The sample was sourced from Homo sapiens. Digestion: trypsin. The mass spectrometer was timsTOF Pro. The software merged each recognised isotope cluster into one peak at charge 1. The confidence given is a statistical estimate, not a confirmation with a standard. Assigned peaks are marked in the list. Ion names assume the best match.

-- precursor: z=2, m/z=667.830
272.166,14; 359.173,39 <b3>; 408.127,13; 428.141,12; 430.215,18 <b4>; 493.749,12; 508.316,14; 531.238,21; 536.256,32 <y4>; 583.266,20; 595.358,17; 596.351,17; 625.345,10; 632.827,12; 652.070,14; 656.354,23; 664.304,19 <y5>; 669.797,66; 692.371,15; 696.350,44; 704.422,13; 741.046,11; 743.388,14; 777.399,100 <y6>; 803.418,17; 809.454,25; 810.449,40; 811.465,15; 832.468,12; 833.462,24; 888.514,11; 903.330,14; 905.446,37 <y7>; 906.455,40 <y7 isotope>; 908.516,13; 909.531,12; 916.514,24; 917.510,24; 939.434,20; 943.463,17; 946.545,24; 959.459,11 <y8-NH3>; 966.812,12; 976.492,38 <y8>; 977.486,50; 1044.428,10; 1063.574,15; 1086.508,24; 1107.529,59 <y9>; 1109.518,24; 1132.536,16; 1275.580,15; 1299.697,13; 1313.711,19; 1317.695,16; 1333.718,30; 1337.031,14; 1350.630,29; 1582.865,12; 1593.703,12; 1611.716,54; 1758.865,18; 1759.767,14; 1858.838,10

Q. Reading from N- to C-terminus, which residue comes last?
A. Arginine, written R.

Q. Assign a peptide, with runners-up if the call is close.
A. NLMAQLQETMR [0.99]

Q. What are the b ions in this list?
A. b3 and b4.

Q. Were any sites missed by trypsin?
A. Missed sites: 0.

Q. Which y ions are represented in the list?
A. y4, y5, y6, y7, y8 and y9.